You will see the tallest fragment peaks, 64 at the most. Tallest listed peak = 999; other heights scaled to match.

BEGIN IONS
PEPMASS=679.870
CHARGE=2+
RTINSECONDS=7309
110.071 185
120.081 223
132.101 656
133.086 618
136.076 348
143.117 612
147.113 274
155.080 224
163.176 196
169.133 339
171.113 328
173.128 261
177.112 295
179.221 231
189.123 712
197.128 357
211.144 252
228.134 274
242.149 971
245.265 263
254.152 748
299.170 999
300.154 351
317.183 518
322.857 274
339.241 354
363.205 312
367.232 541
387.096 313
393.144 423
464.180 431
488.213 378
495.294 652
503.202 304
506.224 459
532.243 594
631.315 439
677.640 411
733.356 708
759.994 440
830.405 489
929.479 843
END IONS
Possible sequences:
- LGGYDAVGPVLQGL, probability 99%
PTMs: none; Bond coverage: 9 of 13; Protein: Phosphate acetyltransferase (pta, P65862); Residues: 286-299; Taxon: Staphylococcus aureus; Cleavage: one end was not made by the enzyme; Residues whose order the peaks leave open: L1-G2, Y4-D5, A6-G8
Assignments: [(132.101, "y1"), (136.076, "immonium Y"), (143.117, "a2"), (171.113, "b2"), (189.123, "y2"), (228.134, "b3"), (254.152, "int. VGP"), (299.170, "y3-H2O"), (300.154, "y3-NH3"), (317.183, "y3"), (367.232, "int. GPVL"), (393.144, "int. GGYD"), (488.213, "b5-H2O"), (495.294, "int. PVLQG"), (506.224, "b5"), (733.356, "b8"), (830.405, "b9"), (929.479, "b10")]

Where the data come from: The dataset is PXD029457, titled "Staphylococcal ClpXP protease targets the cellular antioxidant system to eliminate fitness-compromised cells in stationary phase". The biological material was derived from Staphylococcus aureus. The enzyme used for digestion was trypsin. These spectra were measured on Orbitrap Fusion Lumos.